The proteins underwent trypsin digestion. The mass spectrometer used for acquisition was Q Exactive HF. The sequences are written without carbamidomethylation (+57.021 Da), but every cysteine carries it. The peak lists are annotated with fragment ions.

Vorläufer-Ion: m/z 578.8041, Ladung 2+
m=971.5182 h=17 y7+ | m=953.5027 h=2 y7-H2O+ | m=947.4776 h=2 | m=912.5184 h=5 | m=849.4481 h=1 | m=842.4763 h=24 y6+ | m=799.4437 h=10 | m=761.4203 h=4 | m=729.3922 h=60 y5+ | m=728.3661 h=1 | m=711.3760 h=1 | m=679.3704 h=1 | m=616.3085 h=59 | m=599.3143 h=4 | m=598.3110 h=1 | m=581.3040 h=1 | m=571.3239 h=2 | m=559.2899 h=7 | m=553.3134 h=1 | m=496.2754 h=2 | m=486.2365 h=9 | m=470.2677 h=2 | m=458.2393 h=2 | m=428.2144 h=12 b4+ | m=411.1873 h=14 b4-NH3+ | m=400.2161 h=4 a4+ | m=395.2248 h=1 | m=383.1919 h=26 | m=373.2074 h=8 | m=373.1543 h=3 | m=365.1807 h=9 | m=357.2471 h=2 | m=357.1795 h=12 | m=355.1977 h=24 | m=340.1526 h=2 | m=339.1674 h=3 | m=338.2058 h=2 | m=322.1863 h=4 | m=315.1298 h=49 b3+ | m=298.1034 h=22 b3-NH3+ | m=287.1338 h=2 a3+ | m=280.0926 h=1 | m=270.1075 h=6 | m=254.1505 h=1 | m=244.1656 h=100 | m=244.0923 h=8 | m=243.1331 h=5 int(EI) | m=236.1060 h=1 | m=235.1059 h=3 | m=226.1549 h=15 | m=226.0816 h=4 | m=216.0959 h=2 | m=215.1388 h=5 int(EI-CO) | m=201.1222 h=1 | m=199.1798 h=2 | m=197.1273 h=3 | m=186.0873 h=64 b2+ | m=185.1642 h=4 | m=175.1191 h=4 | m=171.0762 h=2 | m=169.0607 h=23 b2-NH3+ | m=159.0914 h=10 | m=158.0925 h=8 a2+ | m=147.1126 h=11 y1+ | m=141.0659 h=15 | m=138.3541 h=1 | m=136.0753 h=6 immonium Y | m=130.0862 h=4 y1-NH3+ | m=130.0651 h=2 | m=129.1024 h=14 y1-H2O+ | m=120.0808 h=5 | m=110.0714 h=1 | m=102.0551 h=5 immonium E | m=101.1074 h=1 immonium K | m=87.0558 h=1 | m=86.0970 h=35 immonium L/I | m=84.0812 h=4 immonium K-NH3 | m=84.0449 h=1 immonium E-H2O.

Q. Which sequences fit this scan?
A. QGEIKQYYK
Confidence in the match: probable

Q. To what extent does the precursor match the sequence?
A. The deviation from the calculated m/z of 578.8035 is +1.1 ppm.

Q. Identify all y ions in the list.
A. y1, y5, y6 and y7.

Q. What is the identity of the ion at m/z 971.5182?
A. m/z 971.5182 = y7+; the last 7 residues (EIKQYYK), charge 1+.